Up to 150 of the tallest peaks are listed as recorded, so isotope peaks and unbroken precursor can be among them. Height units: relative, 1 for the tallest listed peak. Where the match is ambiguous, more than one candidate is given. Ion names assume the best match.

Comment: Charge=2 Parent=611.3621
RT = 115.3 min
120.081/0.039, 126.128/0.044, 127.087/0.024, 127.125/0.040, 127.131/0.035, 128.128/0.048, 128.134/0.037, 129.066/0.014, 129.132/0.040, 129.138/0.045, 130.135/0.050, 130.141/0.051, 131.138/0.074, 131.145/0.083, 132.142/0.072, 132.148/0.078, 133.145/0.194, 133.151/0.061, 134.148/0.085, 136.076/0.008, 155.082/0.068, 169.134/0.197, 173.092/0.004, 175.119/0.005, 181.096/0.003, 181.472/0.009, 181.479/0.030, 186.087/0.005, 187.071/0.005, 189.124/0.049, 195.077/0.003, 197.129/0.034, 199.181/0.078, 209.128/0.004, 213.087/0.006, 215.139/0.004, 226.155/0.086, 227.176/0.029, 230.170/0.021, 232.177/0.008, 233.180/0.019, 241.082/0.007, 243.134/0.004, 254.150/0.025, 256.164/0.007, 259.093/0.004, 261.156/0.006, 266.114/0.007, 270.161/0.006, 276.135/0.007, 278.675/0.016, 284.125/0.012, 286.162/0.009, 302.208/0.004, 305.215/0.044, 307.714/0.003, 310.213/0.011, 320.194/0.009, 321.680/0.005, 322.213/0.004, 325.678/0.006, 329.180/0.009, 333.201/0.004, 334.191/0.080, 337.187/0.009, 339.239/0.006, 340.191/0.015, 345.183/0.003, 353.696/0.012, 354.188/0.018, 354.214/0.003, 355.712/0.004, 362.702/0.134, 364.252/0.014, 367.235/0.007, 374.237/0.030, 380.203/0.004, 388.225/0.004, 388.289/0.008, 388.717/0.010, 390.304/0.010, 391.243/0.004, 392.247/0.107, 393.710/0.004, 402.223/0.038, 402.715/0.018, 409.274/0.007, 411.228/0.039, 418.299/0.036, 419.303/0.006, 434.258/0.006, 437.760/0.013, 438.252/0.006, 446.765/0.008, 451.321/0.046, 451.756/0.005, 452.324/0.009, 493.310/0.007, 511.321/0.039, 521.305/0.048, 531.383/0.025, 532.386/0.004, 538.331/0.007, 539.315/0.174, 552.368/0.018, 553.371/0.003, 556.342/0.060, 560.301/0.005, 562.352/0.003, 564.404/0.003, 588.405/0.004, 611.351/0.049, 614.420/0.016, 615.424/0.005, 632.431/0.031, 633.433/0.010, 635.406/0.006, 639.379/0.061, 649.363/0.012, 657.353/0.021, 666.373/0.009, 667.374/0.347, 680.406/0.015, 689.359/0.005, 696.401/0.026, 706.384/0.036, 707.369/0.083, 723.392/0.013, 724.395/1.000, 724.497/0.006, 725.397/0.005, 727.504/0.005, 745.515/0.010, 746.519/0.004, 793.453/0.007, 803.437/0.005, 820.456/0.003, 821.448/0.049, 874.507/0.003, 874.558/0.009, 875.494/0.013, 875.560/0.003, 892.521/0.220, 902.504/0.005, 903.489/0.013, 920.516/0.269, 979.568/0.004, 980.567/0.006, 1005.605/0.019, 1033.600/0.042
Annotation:
189.124 → y2 +IG
302.208 → y3 +L
392.247 → b1 +(tmtpro)-S
539.315 → b2 +F
667.374 → b3 +Q
724.395 → b4 +G
821.448 → b5 +P
920.516 → b6 +V
1033.600 → b7 +L
521.305 → b2-H2O
649.363 → b3-H2O
706.384 → b4-H2O
707.369 → b4-NH3
803.437 → b5-H2O
902.504 → b6-H2O
903.489 → b6-NH3
364.252 → a1
511.321 → a2
639.379 → a3
696.401 → a4
793.453 → a5
892.521 → a6
1005.605 → a7
127.087 → internal GP-CO
155.082 → internal GP
169.134 → internal PV-CO
186.087 → internal QG
197.129 → internal PV
199.181 → internal LI-CO
227.176 → internal LI
254.150 → internal GPV
276.135 → internal FQ
310.213 → internal PVL
367.235 → internal GPVL
120.081 → F immonium
305.215 → whole tag
126.128 → reporter ion
127.125 → reporter ion
127.131 → reporter ion
128.128 → reporter ion
128.134 → reporter ion
129.132 → reporter ion
129.138 → reporter ion
130.135 → reporter ion
130.141 → reporter ion
131.138 → reporter ion
131.145 → reporter ion
132.142 → reporter ion
132.148 → reporter ion
133.145 → reporter ion
133.151 → reporter ion
134.148 → reporter ion
725.397 → b4 iso1
Best hit: (tmtpro)-SFQGPVLIG (0.99)
PTMs: a TMTpro tag on the N-terminus | Mass error: +0.6 ppm | Cleavages seen: 7 of 8 | Termini: one end was not made by the enzyme | Order not fixed by the main ion series: I8-G9

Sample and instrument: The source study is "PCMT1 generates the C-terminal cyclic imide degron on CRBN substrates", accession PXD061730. Organisms in this study: Homo sapiens and Mus musculus. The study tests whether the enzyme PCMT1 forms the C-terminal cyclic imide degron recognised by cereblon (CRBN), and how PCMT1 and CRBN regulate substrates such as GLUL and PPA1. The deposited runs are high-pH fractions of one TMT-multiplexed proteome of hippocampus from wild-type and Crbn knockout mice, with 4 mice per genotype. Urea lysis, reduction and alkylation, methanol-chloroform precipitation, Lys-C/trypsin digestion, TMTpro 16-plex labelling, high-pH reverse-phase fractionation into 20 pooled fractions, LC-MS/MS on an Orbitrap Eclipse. Peptides were produced with trypsin as the protease. The mass spectrometer used was Orbitrap Eclipse, with HCD as the fragmentation method.